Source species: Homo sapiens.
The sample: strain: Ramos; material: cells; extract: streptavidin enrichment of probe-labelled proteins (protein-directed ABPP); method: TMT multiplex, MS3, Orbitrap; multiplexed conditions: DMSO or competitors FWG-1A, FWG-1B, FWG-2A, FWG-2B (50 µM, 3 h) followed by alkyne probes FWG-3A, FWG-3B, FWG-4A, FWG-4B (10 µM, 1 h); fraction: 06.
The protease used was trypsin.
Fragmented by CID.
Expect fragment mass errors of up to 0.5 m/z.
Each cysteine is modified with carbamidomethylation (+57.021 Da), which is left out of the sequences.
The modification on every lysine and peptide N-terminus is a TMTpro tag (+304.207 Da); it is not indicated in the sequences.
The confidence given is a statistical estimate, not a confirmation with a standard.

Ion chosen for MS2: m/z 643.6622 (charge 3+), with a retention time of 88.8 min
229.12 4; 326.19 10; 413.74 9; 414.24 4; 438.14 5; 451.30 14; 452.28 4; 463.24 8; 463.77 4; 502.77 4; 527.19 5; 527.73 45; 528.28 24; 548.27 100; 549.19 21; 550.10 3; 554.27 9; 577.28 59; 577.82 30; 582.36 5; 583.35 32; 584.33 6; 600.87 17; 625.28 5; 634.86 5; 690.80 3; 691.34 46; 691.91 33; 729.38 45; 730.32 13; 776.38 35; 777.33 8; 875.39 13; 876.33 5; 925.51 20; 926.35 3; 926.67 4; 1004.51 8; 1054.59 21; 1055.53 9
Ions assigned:
451.30	y3
548.27	y4
776.38	y6
875.39	y7
438.14	y7++
1004.51	y8
502.77	y8++
600.87	y10++
582.36	b2
729.38	b3
413.74	b4++
925.51	b5
463.24	b5++
1054.59	b6
527.73	b6++
577.28	b7++
691.34	b9++
554.27	a2
452.28	y3 M+1
549.19	y4 M+1
730.32	b3 M+1
777.33	y6 M+1
876.33	y7 M+1
926.35	b5 M+1
1055.53	b6 M+1
Rank 1: YNFPVEVEVPM(ox)ER
Est. probability: 99%
Elemental formula: C81[13C]7H134N18[15N]2O26S | Matched intensity: 75% | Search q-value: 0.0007 | Source protein: DNA-dependent protein kinase catalytic subunit (PRKDC, P78527) | Order not fixed by the main ion series: Y1-N2, E8-V9, M11-R13